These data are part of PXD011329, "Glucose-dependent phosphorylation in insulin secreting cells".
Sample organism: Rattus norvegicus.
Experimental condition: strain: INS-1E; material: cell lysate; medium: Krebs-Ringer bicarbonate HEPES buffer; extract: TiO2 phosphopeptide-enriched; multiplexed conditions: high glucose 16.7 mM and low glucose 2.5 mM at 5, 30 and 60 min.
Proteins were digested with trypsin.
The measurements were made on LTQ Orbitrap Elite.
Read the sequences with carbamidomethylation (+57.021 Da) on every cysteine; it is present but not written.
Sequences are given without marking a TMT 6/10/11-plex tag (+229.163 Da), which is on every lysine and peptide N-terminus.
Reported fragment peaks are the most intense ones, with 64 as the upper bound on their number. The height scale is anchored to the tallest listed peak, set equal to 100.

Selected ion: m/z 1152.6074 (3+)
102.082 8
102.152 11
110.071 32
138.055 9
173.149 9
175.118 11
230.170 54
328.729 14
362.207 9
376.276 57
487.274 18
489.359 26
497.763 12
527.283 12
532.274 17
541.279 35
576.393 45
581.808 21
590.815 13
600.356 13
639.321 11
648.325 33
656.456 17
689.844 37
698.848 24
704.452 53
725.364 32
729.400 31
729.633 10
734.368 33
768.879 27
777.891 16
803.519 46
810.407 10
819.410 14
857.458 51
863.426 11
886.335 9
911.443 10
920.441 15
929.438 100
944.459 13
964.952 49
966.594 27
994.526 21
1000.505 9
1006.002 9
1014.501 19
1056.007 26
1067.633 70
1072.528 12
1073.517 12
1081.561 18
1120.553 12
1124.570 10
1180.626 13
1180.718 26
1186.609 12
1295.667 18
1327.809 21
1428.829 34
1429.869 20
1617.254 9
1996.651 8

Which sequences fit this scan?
{"QELEQHSVDTASTSDAVTFITYVQSLK": "very high, 99%"}

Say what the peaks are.
376.28	y1
489.36	y2
576.39	y3
704.45	y4
803.52	y5
966.59	y6
1067.63	y7
1180.72	y8
1428.83	y10
487.27	b2
600.36	b3
729.40	b4
857.46	b5
994.53	b6
497.76	b6^2
1081.56	b7
541.28	b7^2
1180.63	b8
590.82	b8^2
1295.67	b9
648.33	b9^2
698.85	b10^2
734.37	b11^2
777.89	b12^2
929.44	b15^2
964.95	b16^2
1014.50	b17^2
532.27	b7-18^2
581.81	b8-18^2
639.32	b9-18^2
689.84	b10-18^2
725.36	b11-18^2
768.88	b12-18^2
819.41	b13-18^2
863.43	b14-17^2
920.44	b15-18^2
1056.01	b18-18^2
362.21	internal TFI
110.07	Imm-H
230.17	intact tag